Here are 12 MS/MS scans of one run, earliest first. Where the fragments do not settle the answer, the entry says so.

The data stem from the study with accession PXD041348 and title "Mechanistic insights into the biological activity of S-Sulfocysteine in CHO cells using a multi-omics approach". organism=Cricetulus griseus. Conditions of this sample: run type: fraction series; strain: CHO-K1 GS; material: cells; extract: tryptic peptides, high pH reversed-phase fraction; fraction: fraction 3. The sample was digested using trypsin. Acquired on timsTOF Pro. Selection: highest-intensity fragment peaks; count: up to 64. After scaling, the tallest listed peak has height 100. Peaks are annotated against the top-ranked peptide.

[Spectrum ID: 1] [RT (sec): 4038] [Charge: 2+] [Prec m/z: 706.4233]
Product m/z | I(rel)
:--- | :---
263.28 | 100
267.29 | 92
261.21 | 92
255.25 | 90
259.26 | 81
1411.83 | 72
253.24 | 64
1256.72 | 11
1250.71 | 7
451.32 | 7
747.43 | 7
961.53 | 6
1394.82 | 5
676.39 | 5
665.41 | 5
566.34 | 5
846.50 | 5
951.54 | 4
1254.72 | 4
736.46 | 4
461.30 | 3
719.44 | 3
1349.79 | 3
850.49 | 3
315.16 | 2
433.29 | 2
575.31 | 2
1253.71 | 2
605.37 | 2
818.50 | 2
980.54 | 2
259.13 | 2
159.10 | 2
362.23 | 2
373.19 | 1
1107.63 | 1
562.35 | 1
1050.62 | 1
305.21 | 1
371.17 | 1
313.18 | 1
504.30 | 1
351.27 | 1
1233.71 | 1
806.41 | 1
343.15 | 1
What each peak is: 451.32 y1 +K(tmtpro), 566.34 y2 +D, 665.41 y3 +V, 736.46 y4 +A, 850.49 y5 +N, 951.54 y6 +T, 1050.62 y7 +V, 362.23 b1 +(tmtpro)-G, 461.30 b2 +V, 562.35 b3 +T, 676.39 b4 +N, 747.43 b5 +A, 846.50 b6 +V, 961.53 b7 +D, 719.44 a5, 1411.83 precursor, 305.21 cleaved tag
Shortlist:
1. (tmtpro)-GVTNAVDK(tmtpro) | strong, 90%
Modified residues: a TMTpro tag on the N-terminus and a TMTpro tag on K8; Cleavages seen: 7 of 7; Residues whose order the peaks leave open: none

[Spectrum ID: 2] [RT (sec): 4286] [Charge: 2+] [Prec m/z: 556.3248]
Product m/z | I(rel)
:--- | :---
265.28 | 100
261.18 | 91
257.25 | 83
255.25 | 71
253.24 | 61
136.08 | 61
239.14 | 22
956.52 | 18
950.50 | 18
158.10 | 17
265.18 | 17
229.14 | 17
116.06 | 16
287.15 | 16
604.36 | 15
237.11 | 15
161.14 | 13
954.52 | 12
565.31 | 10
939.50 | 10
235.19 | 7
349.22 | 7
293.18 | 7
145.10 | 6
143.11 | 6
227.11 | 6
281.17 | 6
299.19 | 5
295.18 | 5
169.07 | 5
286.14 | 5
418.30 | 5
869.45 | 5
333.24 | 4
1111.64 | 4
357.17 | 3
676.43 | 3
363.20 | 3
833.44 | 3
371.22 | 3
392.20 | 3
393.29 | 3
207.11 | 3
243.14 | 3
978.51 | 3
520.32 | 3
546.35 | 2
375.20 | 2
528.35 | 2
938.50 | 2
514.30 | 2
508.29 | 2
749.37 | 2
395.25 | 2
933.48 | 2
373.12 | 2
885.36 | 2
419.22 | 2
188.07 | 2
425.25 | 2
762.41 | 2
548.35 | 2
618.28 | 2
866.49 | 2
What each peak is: 508.29 y4, 565.31 y5 +G, 418.30 b1 +(tmtpro)-I, 604.36 b3 +EG, 866.49 b5 +VY, 158.10 y1-NH3, 392.20 y3-NH3, 1111.64 precursor, 136.08 Imm-Y
Shortlist:
1. (tmtpro)-IEGVYAR | strong, 90%
Modified residues: a TMTpro tag on the N-terminus; Cleavages seen: 4 of 6; Residues whose order the peaks leave open: V4-Y5, A6-R7

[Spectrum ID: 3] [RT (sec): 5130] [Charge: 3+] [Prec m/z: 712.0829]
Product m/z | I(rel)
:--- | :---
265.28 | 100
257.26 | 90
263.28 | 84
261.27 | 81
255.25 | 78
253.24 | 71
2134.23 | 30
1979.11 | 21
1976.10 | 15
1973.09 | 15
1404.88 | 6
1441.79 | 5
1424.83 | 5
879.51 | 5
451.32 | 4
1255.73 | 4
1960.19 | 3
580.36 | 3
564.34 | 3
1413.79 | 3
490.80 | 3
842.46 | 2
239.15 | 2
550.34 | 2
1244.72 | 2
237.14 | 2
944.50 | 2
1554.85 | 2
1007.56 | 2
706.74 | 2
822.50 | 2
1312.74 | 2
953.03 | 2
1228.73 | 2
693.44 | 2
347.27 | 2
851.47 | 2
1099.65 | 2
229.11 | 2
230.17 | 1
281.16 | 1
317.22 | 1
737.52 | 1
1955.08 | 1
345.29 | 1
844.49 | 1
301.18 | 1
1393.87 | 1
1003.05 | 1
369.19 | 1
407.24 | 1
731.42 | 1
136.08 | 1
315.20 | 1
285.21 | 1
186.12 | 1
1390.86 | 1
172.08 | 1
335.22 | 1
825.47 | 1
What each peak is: 451.32 y1 +K(tmtpro), 580.36 y2 +E, 693.44 y3 +L, 822.50 y4 +E, 879.51 y5 +G, 1007.56 y6 +Q, 737.52 b1 +(tmtpro)-K(tmtpro), 490.80 b3^2+ +NE, 564.34 b4^2+ +F, 1255.73 b5 +Q, 1312.74 b6 +G, 1441.79 b7 +E, 1554.85 b8 +L, 842.46 b9^2+ +E, 1413.79 a7, 2134.23 precursor
Shortlist:
1. (tmtpro)-K(tmtpro)NEFQGELEK(tmtpro) | strong, 90%
Modified residues: a TMTpro tag on the N-terminus, a TMTpro tag on K1 and a TMTpro tag on K10; Cleavages seen: 8 of 9; Residues whose order the peaks leave open: N2-E3

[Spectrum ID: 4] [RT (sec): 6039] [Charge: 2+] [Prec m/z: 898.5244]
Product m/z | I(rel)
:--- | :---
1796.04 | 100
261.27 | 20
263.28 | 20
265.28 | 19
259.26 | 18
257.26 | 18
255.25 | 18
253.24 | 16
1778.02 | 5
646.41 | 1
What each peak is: 646.41 b3 +(tmtpro)-LLD, 1796.04 precursor
Shortlist:
1. (tmtpro)-LLDGGNTEIQK(tmtpro) | weak, 60%

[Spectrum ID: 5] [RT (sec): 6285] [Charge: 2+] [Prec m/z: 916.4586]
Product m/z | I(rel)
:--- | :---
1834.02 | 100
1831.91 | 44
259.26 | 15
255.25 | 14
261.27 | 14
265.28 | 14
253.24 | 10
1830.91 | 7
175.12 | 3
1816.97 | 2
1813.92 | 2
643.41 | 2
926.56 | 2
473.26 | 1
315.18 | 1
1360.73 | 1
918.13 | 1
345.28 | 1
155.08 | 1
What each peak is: 175.12 y1 +R, 1831.91 precursor
Shortlist:
1. (tmtpro)-VFDLQYSSDSPNR | weak, 60%

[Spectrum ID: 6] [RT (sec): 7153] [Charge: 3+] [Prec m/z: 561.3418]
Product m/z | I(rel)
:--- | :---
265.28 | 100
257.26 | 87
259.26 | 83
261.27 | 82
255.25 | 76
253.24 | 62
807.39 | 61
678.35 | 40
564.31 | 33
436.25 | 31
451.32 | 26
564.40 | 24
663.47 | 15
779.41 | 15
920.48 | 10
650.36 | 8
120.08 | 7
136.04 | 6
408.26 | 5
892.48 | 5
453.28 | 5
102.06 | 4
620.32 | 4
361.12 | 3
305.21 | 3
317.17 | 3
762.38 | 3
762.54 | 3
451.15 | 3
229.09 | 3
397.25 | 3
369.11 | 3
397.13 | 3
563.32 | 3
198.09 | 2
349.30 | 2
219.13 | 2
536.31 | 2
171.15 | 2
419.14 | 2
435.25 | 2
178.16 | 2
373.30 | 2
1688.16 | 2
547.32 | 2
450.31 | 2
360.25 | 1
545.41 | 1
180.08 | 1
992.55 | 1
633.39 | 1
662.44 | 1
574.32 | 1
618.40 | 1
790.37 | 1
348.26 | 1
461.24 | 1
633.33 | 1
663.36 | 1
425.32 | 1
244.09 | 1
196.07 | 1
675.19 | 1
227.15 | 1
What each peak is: 451.32 y1 +K(tmtpro), 564.40 y2 +L, 663.47 y3 +V, 762.54 y4 +V, 436.25 b1 +(tmtpro)-M, 564.31 b2 +Q, 678.35 b3 +N, 807.39 b4 +E, 920.48 b5 +L, 790.37 b4-NH3, 408.26 a1, 536.31 a2, 650.36 a3, 892.48 a5, 305.21 cleaved tag
Shortlist:
1. (tmtpro)-MQNELVVLK(tmtpro) | very strong, 99%
Modified residues: a TMTpro tag on the N-terminus and a TMTpro tag on K9; Cleavages seen: 8 of 8; Residues whose order the peaks leave open: none

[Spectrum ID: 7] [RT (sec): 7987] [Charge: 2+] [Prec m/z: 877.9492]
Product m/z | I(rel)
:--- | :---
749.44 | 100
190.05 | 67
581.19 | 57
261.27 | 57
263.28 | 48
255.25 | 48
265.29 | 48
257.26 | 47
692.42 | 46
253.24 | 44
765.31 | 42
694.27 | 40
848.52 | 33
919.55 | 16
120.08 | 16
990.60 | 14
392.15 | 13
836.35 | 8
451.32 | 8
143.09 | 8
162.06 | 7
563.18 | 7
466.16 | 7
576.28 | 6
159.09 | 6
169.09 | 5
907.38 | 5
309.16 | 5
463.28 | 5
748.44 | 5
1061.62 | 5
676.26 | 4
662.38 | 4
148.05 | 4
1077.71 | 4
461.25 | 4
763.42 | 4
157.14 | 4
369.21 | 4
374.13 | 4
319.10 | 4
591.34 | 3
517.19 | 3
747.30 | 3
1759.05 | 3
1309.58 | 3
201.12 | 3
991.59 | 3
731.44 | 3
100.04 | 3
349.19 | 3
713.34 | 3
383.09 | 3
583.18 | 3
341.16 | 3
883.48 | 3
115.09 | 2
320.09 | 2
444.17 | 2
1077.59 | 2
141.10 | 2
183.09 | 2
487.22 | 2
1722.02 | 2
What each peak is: 451.32 y1 +K(tmtpro), 692.42 y4 +PGS, 749.44 y5 +G, 848.52 y6 +V, 919.55 y7 +A, 990.60 y8 +A, 1061.62 y9 +A, 190.05 b1 +(ac)-M(ox), 319.10 b2 +E, 466.16 b3 +F, 581.19 b4 +D, 694.27 b5 +L, 765.31 b6 +A, 836.35 b7 +A, 907.38 b8 +A, 731.44 y5-H2O, 563.18 b4-H2O, 676.26 b5-H2O, 747.30 b6-H2O, 374.13 internal-EFD-H2O, 392.15 internal-EFD, 120.08 Imm-F
Shortlist:
1. (ac)-M(ox)EFDLAAAVGPGSK(tmtpro) | very strong, 99%
Modified residues: acetylation on the N-terminus, oxidation on M1 and a TMTpro tag on K14; Cleavages seen: 11 of 13; Residues whose order the peaks leave open: P11-S13

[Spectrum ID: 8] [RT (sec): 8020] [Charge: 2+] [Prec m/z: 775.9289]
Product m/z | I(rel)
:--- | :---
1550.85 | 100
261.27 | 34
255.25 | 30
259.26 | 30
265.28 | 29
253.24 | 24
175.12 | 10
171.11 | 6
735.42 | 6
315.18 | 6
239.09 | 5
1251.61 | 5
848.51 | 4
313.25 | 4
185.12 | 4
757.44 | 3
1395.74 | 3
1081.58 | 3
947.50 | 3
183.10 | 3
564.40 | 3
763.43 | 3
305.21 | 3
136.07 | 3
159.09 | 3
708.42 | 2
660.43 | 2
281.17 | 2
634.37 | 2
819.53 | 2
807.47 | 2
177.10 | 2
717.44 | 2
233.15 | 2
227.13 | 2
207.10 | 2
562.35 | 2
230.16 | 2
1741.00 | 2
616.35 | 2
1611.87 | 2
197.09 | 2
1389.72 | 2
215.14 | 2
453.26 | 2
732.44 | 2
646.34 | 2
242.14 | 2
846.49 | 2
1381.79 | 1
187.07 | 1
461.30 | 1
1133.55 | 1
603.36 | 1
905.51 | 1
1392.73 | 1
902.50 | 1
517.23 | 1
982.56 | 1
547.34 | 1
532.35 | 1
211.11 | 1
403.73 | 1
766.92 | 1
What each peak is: 175.12 y1 +R, 646.34 y6, 947.50 y9 +MAV, 1133.55 y11 +AD, 735.42 b4, 905.51 b6 +AV, 766.92 precursor-H2O^2+, 1550.85 precursor
Shortlist:
1. (tmtpro)-LADMAVALESAR | strong, 90%
Modified residues: a TMTpro tag on the N-terminus; Cleavages seen: 5 of 11; Residues whose order the peaks leave open: A2-D3, A5-V6, A7-A11

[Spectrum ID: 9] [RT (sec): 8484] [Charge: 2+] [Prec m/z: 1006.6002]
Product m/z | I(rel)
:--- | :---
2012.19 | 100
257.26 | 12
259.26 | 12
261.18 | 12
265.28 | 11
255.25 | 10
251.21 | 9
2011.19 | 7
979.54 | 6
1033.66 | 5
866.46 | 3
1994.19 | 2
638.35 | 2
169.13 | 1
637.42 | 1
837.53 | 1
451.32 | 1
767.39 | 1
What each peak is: 451.32 y1 +K(tmtpro), 637.42 y3 +SV, 837.53 y5 +TV, 1033.66 y7 +PV, 638.35 b3 +(tmtpro)-FAD, 767.39 b4 +E, 866.46 b5 +V, 979.54 b6 +I, 2012.19 precursor
Shortlist:
1. (tmtpro)-FADEVIPVTVSVK(tmtpro) | strong, 90%
Modified residues: a TMTpro tag on the N-terminus and a TMTpro tag on K13; Cleavages seen: 7 of 12; Residues whose order the peaks leave open: F1-D3, P7-V8, T9-V10, S11-V12

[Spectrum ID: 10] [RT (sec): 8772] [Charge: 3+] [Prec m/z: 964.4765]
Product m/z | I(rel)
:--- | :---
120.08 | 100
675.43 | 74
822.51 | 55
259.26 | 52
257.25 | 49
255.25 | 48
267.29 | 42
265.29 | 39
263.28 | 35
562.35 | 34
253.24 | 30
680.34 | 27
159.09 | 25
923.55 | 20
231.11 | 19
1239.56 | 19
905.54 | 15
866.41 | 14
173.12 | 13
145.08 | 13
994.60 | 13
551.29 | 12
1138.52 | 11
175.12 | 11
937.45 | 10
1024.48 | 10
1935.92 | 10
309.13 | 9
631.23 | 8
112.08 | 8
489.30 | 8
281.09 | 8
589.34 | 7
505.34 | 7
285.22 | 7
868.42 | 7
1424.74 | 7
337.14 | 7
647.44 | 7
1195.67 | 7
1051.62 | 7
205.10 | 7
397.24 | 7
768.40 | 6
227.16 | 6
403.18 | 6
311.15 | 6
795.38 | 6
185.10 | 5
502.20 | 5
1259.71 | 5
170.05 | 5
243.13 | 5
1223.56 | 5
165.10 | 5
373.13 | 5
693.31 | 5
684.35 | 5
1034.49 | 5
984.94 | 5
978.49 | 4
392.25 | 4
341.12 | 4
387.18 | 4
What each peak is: 175.12 y1 +R, 551.29 y4 +TFQ, 680.34 y5 +E, 866.41 y6 +W, 937.45 y7 +A, 1024.48 y8 +S, 1138.52 y9 +N, 1239.56 y10 +T, 984.94 y19^2+, 392.25 b1 +(tmtpro)-S, 505.34 b2 +L, 562.35 b3 +G, 675.43 b4 +I, 822.51 b5 +F, 923.55 b6 +T, 994.60 b7 +A, 1051.62 b8 +G, 1195.67 b10 +GS, 1424.74 b13 +GDG, 905.54 b6-H2O, 647.44 a4, 120.08 Imm-F, 159.09 Imm-W
Shortlist:
1. (tmtpro)-SLGIFTAGGSGDGEVTNSAWETFQR | very strong, 99%
Modified residues: a TMTpro tag on the N-terminus; Cleavages seen: 18 of 24; Residues whose order the peaks leave open: G9-S10, G11-G13, E14-V15, T22-Q24

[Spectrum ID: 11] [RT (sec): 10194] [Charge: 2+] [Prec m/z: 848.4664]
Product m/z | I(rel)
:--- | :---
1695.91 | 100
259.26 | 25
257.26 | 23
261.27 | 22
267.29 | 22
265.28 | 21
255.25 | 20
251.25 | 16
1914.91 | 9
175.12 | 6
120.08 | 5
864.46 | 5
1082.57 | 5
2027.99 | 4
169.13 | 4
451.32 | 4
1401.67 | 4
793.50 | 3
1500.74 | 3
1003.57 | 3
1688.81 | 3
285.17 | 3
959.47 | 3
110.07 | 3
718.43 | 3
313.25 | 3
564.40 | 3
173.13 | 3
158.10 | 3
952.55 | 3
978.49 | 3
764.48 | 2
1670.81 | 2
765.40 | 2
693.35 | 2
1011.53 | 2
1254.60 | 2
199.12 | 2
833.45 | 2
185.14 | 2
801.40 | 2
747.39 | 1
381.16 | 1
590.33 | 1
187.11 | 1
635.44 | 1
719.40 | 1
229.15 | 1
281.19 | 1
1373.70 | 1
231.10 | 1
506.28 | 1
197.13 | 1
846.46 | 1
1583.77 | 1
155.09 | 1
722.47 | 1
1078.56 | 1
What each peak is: 175.12 y1 +R, 506.28 y4 +LSM, 718.43 y6 +VL, 833.45 y7 +D, 1003.57 y9 +AV, 693.35 b3 +(tmtpro)-LC(cam)D, 978.49 b6 +AVD, 1695.91 precursor
Shortlist:
1. (tmtpro)-LC(cam)DAVDVLLSMR | strong, 90%
Modified residues: a TMTpro tag on the N-terminus and carbamidomethylation on C2; Cleavages seen: 5 of 11; Residues whose order the peaks leave open: L1-D3, A4-V5, V7-L8, L9-M11
Probable co-eluting peptide: (tmtpro)-NDANPETHAFVTSPEIVTALAIAGTLK(tmtpro) [z=4] - 451.32 y1, 564.40 y2, 722.47 y4, 1254.60 b9, 1401.67 b10, 1500.74 b11, 1914.91 b15, 2027.99 b16

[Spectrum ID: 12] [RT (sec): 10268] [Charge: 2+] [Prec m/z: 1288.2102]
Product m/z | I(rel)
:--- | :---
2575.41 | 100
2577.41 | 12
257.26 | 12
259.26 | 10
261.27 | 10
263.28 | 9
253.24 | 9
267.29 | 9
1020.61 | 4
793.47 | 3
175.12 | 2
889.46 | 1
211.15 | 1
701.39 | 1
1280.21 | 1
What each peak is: 175.12 y1 +R, 701.39 y6, 889.46 y8 +GM, 793.47 b4, 1020.61 b6 +QV, 2575.41 precursor
Shortlist:
1. (tmtpro)-LLFDQVPLVEIDGMPLTQSR | strong, 90%
Modified residues: a TMTpro tag on the N-terminus; Cleavages seen: 5 of 19; Residues whose order the peaks leave open: L1-D4, Q5-V6, P7-D12, G13-M14, P15-S19